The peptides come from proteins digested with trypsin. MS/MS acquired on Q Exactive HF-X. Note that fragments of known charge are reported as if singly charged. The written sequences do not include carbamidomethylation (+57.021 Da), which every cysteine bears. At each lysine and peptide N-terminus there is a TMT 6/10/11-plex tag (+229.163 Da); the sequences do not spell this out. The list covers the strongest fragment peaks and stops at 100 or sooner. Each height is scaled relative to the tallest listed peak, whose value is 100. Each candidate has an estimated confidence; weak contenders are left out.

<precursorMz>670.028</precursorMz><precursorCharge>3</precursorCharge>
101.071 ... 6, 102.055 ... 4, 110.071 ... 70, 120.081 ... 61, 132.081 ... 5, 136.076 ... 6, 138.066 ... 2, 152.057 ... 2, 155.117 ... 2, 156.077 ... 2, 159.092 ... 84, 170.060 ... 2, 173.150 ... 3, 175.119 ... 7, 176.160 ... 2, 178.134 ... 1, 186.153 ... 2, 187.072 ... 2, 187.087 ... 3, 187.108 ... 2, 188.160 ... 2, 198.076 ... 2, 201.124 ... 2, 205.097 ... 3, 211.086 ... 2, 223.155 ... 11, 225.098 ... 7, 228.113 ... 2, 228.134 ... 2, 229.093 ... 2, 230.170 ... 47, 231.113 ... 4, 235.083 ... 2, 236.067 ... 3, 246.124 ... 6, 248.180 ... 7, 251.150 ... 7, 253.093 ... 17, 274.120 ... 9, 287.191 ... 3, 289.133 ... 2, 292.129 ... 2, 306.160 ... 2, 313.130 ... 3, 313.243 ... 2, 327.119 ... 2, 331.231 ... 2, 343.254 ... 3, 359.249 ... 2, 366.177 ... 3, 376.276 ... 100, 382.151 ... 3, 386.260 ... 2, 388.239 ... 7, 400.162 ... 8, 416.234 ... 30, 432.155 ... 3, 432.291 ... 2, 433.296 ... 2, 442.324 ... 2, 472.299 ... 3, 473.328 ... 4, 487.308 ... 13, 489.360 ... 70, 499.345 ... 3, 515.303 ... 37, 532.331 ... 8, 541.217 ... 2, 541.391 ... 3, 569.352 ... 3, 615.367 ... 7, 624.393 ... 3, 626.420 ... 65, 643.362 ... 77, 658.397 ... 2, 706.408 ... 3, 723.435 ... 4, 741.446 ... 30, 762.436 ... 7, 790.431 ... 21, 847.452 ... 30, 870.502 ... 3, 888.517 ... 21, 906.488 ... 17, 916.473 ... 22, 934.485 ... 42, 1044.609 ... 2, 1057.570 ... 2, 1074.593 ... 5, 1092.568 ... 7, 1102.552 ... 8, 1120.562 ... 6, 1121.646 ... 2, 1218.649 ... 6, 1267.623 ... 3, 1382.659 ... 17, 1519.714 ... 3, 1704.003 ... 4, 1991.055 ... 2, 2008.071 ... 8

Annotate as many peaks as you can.
376.276 is y1; 159.092 is imm(W); 643.362 is b4; 110.071 is imm(H); 489.360 is y2; 626.420 is y3; 120.081 is imm(F); 230.170 is cleaved tag; 934.485 is b7; 515.303 is b3; 416.234 is b2; 741.446 is y4; 847.452 is b6; 916.473 is b7-H2O; 790.431 is b5; 888.517 is y5; 906.488 is a7; 253.093 is internal DH; 1382.659 is b10; 487.308 is a3; 223.155 is internal HI-CO; 274.120 is internal SW; 1102.552 is b8-H2O; 2008.071 is precursor; 400.162 is internal FDH; 762.436 is a5; 615.367 is a4; 388.239 is a2; 225.098 is internal DH-CO; 1092.568 is a8; 251.150 is internal HI; 1120.562 is b8; 101.071 is imm(Q); 1218.649 is y8; 246.124 is internal SW-CO; 1074.593 is y6; 102.055 is imm(E); 723.435 is y4-H2O; 870.502 is y5-H2O; 366.177 is internal DHI; 287.191 is b1; 1267.623 is b9; 1519.714 is b11; 205.097 is internal FG; 228.134 is internal VQ; 292.129 is internal FGS; 359.249 is y1-NH3; 1057.570 is y6-NH3

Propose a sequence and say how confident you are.
1. GEVQFGSWFDHIK - 0.99

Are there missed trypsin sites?
Zero.

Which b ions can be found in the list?
b1, b2, b3, b4, b5, b6, b7, b8, b9, b10 and b11.

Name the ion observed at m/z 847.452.
The signal at m/z 847.452 corresponds to b6, namely the first 6 residues (GEVQFG), charge 1+.

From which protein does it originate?
Sulfotransferase 2B1 (SULT2B1, O00204), residues 182 to 194.